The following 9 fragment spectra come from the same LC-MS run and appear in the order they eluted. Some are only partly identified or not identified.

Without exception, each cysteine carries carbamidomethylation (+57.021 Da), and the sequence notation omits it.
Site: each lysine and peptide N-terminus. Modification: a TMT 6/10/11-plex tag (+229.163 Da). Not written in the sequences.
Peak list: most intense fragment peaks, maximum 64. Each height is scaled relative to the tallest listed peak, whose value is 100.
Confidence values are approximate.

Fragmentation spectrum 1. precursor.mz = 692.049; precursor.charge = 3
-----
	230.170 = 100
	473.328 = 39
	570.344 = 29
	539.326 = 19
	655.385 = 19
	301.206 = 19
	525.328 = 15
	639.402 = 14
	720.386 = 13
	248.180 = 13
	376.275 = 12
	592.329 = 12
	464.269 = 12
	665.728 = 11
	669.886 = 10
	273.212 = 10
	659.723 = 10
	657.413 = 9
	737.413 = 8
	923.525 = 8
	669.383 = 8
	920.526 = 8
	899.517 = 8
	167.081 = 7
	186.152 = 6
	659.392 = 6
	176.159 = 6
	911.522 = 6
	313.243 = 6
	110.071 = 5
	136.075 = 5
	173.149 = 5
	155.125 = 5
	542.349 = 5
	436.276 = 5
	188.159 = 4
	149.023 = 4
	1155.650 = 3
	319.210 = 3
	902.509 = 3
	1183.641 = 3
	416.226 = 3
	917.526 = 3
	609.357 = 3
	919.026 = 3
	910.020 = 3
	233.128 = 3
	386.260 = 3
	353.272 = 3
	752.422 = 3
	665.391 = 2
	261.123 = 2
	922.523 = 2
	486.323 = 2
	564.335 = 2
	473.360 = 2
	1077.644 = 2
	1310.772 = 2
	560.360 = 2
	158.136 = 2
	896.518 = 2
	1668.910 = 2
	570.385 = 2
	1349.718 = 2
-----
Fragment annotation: 230.170: tag ion, 473.328: y2, 539.326: b5++, 301.206: b1, 639.402: y4-H3PO4, 720.386: b4, 376.275: y1, 592.329: b3, 464.269: b2, 669.886: b7++ isotope, 273.212: a1, 659.723: prec-H3PO4+++ isotope, 669.383: b7++, 899.517: y6-H3PO4, 659.392: prec-H3PO4+++, 136.075: Y immonium, 542.349: y3-H3PO4, 436.276: a2, 752.422: b9-H3PO4++, 564.335: a3, 1077.644: b5
Potential peptides:
1) AYQQKPYPS(ph)PK	secure
PTMs: phosphorylation on S9
Protein match: Homeobox protein cut-like 1 (CUX1, P39880)
Protein positions: 1262-1272

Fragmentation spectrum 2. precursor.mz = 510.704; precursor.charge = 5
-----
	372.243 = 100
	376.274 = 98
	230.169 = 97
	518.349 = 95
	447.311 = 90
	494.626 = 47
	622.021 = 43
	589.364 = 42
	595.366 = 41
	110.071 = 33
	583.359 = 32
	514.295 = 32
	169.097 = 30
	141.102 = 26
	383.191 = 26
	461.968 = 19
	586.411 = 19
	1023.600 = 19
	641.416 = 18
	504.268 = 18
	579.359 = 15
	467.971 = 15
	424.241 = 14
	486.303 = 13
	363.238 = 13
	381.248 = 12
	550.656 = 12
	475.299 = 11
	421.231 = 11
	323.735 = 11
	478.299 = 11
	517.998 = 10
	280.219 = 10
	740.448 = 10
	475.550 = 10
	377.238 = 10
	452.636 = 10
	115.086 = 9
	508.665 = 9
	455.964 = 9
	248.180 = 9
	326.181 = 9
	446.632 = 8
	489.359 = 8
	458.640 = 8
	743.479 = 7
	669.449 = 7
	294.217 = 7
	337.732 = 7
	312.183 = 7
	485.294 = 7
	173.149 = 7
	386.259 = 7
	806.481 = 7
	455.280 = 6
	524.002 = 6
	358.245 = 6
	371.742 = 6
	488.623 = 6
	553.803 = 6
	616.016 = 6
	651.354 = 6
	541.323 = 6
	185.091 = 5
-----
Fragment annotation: 372.243: b3-H3PO4++, 376.274: y1, 230.169: tag ion, 518.349: y3, 447.311: y2, 494.626: b7+++, 622.021: b11+++, 169.097: PA internal, 141.102: PA-CO internal, 383.191: PAVD internal, 641.416: PSVK internal, 504.268: b5-H2O++, 550.656: b9+++, 421.231: b3++, 743.479: b3-H3PO4, 294.217: b1++, 337.732: b2++, 553.803: b6-H2O++, 185.091: PS internal
Potential peptides:
1) KSS(ph)PSVKPAVDPAAAK	probable
PTMs: phosphorylation on S3
Protein match: Anamorsin (CIAPIN1, Q6FI81)
Protein positions: 181-196

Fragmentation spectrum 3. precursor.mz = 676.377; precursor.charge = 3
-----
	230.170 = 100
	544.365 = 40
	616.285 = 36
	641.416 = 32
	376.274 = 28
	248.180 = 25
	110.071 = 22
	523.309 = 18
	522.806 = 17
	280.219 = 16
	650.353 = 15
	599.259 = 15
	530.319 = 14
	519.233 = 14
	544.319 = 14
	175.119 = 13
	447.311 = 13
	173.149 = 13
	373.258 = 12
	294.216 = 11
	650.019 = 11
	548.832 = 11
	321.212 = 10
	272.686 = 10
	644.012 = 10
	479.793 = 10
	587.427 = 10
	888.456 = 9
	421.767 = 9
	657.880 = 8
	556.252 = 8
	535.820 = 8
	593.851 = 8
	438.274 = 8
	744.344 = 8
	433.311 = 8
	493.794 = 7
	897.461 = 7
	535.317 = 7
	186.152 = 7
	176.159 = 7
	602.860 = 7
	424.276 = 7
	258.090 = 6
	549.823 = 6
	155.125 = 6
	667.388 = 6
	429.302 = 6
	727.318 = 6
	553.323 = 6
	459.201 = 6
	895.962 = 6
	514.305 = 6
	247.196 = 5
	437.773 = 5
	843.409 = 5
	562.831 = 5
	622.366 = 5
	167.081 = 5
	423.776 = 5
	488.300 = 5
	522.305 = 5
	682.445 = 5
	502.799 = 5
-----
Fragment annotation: 230.170: tag ion, 544.365: y3, 641.416: y4, 376.274: y1, 523.309: b6-H3PO4++ isotope, 522.806: b6-H3PO4++, 447.311: y2, 294.216: b1++, 321.212: y4++, 272.686: y3++, 587.427: b1, 429.302: y2-H2O, 437.773: b4++, 488.300: b5++
Potential peptides:
1) KASETS(ph)PFPPAK	probable
2) KASET(ph)SPFPPAK	outside chance
The site of the modification is ambiguous.
PTMs: phosphorylation on S6
Protein match: Protein CUSTOS (CUSTOS, Q96C57)
Protein positions: 243-254

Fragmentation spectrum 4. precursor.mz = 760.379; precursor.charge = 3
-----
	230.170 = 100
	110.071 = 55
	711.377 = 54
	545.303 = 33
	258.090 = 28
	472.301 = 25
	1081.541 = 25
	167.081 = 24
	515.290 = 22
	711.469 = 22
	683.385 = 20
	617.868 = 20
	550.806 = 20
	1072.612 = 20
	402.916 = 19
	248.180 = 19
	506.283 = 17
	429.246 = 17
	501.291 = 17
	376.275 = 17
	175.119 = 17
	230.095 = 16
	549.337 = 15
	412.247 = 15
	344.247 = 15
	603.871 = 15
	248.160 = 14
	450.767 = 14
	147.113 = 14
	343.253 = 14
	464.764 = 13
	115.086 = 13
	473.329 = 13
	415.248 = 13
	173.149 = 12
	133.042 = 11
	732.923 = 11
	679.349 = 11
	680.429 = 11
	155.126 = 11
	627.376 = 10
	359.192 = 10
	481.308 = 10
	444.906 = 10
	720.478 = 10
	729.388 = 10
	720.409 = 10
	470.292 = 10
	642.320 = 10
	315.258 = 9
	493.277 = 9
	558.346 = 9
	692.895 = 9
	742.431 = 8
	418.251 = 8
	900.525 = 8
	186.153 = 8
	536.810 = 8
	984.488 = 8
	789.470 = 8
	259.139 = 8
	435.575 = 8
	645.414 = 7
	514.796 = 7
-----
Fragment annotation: 230.170: tag ion, 711.377: y7-H3PO4, 545.303: y5, 1081.541: y10-H3PO4, 515.290: b7++, 550.806: b8++, 506.283: b7-H2O++, 429.246: b5++, 175.119: y1, 464.764: b6++, 133.042: C(cam) immonium, 679.349: b10++, 680.429: b4-NH3, 470.292: b2-NH3, 984.488: y9-H3PO4, 259.139: y2-NH3
Potential peptides:
1) RTPLCATAPCLPS(ph)PTATR	secure
PTMs: phosphorylation on S13
Protein match: BTB/POZ domain-containing protein KCTD18 (KCTD18, Q6PI47)
Protein positions: 381-398

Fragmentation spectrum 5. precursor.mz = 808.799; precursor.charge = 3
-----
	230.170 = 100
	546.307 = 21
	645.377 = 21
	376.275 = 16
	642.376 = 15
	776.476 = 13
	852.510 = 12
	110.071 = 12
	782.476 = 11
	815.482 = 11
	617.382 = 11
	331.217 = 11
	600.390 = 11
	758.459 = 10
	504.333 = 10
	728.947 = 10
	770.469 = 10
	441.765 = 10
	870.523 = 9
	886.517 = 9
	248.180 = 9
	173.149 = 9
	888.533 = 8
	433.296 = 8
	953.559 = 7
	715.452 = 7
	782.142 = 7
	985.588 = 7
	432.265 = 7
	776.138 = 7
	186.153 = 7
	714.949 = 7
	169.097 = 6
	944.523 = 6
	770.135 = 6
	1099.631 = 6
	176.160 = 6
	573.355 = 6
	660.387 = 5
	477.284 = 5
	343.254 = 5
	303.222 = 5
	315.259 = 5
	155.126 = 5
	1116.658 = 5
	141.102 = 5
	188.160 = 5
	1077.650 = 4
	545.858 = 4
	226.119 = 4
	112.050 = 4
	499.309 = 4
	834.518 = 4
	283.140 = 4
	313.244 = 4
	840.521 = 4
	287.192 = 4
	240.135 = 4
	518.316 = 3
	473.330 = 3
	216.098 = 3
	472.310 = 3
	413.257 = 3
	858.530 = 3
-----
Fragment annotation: 230.170: tag ion, 546.307: b3, 645.377: b4, 376.275: y1, 776.476: prec-H3PO4+++ isotope, 815.482: b6, 617.382: a4, 331.217: b1, 758.459: b5, 504.333: y3, 728.947: b10++, 870.523: y7-H3PO4, 886.517: b7, 433.296: y2, 985.588: b8, 432.265: b2, 776.138: prec-H3PO4+++, 1099.631: b9, 573.355: y4-H3PO4, 660.387: y5-H3PO4, 303.222: a1, 518.316: a3
Potential peptides:
1) TTNVLGAVNKPLSS(ph)AGK	probable
2) TTNVLGAVNKPLS(ph)SAGK	outside chance
The site of the modification is ambiguous.
PTMs: phosphorylation on S14
Protein match: Sister chromatid cohesion protein PDS5 homolog B (PDS5B, Q9NTI5)
Protein positions: 1127-1143

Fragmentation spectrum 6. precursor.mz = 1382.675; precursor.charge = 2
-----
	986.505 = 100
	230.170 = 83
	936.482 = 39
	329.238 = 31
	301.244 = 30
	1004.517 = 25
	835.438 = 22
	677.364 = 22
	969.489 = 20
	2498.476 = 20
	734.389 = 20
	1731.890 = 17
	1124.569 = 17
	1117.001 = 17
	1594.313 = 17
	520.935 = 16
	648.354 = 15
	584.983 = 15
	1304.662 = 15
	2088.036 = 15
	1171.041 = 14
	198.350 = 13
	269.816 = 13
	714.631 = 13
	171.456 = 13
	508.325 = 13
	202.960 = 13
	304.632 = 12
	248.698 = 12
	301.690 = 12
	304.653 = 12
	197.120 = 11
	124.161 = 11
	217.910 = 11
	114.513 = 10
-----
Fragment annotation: 986.505: y10-H3PO4, 230.170: tag ion, 936.482: b8, 329.238: b1, 301.244: a1, 835.438: b7, 677.364: b5, 734.389: b6, 648.354: y6-H3PO4
Potential peptides:
1) VSSSSGTTPFSSAAALPPGSYAS(ph)LGR	outside chance
2) VSSSSGTTPFS(ph)SAAALPPGSYASLGR	outside chance
3) VSSSSGTTPFSS(ph)AAALPPGSYASLGR	outside chance
4) VSSSSGTTPFSSAAALPPGS(ph)YASLGR	outside chance
The site of the modification is ambiguous.
Protein match: CLIP-associating protein 1 (CLASP1, Q7Z460)
Protein positions: 614-639

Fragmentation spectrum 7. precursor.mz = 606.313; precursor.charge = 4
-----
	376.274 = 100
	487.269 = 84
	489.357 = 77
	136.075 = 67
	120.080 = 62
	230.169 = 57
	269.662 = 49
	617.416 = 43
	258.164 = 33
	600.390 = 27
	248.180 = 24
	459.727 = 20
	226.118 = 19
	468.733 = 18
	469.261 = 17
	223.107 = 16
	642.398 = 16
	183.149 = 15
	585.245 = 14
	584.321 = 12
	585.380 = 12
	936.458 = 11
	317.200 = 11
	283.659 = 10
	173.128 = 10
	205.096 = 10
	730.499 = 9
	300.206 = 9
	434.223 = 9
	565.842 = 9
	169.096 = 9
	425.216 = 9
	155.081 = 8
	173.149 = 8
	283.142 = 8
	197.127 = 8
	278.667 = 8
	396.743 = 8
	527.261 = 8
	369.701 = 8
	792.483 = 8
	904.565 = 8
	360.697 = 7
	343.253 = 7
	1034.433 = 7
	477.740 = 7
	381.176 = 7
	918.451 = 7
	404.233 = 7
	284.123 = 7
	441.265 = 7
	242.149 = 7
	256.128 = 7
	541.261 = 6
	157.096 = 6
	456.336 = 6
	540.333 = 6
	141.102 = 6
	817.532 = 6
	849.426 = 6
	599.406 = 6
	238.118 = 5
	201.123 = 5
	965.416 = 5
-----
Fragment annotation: 376.274: y1, 487.269: b3-H3PO4, 489.357: y2, 136.075: Y immonium, 120.080: F immonium, 230.169: tag ion, 617.416: y3, 600.390: y3-NH3, 585.245: b3, 584.321: b4-H3PO4, 317.200: b1, 173.128: SL-CO internal, 205.096: FG internal, 730.499: y4, 155.081: PG internal, 527.261: y17++++, 904.565: y6, 1034.433: b8-H2O, 381.176: PPGE internal, 404.233: b2, 284.123: PGE internal, 242.149: LQ internal, 157.096: GV internal, 817.532: y5, 599.406: y3-H2O, 201.123: SL internal, 965.416: b7
Potential peptides:
1) SST(ph)PPGESYFGVSSLQLK	probable
PTMs: phosphorylation on T3
Protein match: Serine/arginine repetitive matrix protein 2 (SRRM2, Q9UQ35)
Protein positions: 1041-1058

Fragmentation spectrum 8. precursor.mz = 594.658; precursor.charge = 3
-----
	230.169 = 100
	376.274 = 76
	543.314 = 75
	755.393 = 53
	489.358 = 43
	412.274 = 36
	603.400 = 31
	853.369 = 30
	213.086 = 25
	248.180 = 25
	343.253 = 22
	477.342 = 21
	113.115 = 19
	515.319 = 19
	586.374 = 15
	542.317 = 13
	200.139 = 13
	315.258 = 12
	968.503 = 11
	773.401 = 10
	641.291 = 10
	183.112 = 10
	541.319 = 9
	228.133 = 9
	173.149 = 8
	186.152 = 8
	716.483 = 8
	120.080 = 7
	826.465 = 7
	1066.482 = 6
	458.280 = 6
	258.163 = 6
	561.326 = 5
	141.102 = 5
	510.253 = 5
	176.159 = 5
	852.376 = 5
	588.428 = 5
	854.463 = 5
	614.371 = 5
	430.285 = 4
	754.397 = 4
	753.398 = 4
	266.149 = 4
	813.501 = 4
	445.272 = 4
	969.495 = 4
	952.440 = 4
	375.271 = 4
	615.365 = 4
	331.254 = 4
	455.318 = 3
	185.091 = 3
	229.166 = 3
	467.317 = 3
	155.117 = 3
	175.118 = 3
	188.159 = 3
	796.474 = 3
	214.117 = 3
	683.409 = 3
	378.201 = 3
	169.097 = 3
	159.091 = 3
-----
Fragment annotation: 230.169: tag ion, 376.274: y1, 543.314: b3-H3PO4, 755.393: b5-H3PO4, 489.358: y2, 412.274: b2-H3PO4, 603.400: y3, 853.369: b5, 213.086: PD internal, 343.253: b1, 586.374: y3-NH3, 200.139: NL-CO internal, 315.258: a1, 968.503: b7-H3PO4, 641.291: b3, 228.133: NL internal, 716.483: y4, 1066.482: b7, 510.253: b2, 854.463: b6-H3PO4, 813.501: y5-NH3, 952.440: b6, 185.091: PD-CO internal, 214.117: VN internal
Potential peptides:
1) IS(ph)MPDVNLNLK	secure
PTMs: phosphorylation on S2
Protein match: Neuroblast differentiation-associated protein AHNAK (AHNAK, Q09666)
Protein positions: 2184-2194

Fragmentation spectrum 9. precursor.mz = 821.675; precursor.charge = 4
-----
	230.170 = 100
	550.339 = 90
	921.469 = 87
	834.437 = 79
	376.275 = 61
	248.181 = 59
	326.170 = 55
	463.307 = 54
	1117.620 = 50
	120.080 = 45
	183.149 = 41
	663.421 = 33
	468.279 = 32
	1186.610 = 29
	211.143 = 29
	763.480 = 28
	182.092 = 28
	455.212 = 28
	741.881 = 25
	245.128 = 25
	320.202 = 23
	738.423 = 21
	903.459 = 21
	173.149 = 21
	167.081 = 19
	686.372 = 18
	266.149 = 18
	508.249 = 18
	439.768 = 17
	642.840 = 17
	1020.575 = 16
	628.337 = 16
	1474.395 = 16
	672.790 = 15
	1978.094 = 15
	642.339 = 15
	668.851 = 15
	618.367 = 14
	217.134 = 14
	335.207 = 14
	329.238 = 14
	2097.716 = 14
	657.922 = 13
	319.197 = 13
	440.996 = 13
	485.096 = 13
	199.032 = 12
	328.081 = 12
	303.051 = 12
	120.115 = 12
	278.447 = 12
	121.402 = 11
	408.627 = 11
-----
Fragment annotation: 230.170: tag ion, 550.339: y3, 921.469: b7, 834.437: b6, 376.275: y1, 326.170: PLD internal, 463.307: y2, 1117.620: y8, 120.080: F immonium, 183.149: IP-CO internal, 663.421: y4, 1186.610: b10-H3PO4, 211.143: IP internal, 455.212: PLDE internal, 245.128: PF internal, 903.459: b7-H2O, 1020.575: y7, 618.367: b4, 217.134: PF-CO internal, 329.238: b1
Potential peptides:
1) VSTTTDSPVS(ph)PAQAASPFIPLDELSSK	probable
PTMs: phosphorylation on S10
Protein match: PPP2R1A-PPP2R2A-interacting phosphatase regulator 1 (PABIR1, Q96E09)
Protein positions: 261-287

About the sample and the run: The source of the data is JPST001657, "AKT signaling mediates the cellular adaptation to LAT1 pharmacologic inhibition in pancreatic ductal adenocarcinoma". Species sampled: Homo sapiens. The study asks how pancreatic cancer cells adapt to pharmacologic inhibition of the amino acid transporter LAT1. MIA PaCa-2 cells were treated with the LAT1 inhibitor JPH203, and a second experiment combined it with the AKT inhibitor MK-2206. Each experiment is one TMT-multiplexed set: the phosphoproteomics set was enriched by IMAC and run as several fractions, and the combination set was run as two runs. Cell lysates digested, labelled with tandem mass tags, phosphopeptides enriched by immobilized metal affinity chromatography (stepwise elution fractions); LC-MS/MS on a Q Exactive with MS2-based TMT quantitation. Proteins were proteolysed with trypsin. The peptides were measured on Q Exactive.